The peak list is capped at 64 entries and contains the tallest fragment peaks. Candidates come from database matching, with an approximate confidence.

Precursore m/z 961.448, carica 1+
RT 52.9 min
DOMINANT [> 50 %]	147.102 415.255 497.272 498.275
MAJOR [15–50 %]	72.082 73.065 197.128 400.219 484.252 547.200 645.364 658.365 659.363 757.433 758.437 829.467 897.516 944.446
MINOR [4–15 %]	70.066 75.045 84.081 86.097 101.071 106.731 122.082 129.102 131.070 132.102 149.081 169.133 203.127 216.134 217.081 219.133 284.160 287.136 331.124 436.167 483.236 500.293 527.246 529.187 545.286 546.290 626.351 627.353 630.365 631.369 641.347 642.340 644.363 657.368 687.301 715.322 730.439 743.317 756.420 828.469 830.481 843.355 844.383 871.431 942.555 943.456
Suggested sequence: SESDQPVSL
Probability: 85%
Runners-up: ESENSPVIS (10%)
More than one sequence is compatible with the scan.
Intensity explained: 17%; Backbone bonds with an ion: 4 of 8; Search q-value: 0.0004; Protein: Nuclear receptor-interacting protein 1 (NRIP1, P48552); Position in protein: 452-460; Organism: Homo sapiens
Peaks accounted for, taking the likeliest candidate: y1 at 132.102, y2 at 219.133, y4 at 415.255, b2 at 217.081, b5 at 547.200, b7 at 743.317, b5-H2O at 529.187, a7 at 715.322, Imm-P at 70.066, Imm-V at 72.082, Imm-L/I at 86.097, Imm-Q at 101.071

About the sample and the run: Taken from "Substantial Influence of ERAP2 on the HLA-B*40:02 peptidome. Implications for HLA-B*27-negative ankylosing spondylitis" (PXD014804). Sample: Homo sapiens. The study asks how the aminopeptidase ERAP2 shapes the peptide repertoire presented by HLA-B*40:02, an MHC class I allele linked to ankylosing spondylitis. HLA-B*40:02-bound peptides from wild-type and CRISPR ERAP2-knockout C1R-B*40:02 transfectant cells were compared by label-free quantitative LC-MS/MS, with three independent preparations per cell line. Recorded for this sample: strain: HMy2.C1R transfected with HLA-B*40:02; material: B lymphoblastoid cells; extract: HLA class I-bound peptides (W6/32 immunoaffinity, acid elution). Protease digestion: not performed. Acquisition: HCD on Q Exactive.